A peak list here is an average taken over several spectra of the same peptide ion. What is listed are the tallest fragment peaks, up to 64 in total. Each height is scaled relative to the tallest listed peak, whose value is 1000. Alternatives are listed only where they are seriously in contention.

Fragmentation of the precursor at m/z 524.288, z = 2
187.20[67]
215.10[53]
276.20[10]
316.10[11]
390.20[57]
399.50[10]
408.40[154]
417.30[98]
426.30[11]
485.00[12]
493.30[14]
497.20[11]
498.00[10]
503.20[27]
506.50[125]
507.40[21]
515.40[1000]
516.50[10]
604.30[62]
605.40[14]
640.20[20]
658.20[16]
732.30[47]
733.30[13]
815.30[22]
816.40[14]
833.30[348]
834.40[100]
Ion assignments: y3 = 390.20, y4 = 503.20, y5 = 604.30, y6 = 732.30, y7 = 833.30, y7^2+ = 417.30, b2 = 215.10, y7-H2O = 815.30, y7-H2O^2+ = 408.40, a2 = 187.20, prec-H2O^2+ = 515.40, y5 M+1 = 605.40, y6 M+1 = 733.30, y7 M+1 = 834.40
Interpretation: TLTQTLNEK
Posterior probability: 99%
Mods: none
Chemical formula: C44H78N12O17

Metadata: This one is from Escherichia coli. The fragments were produced by CID. Fragment tolerance: 0.5 m/z.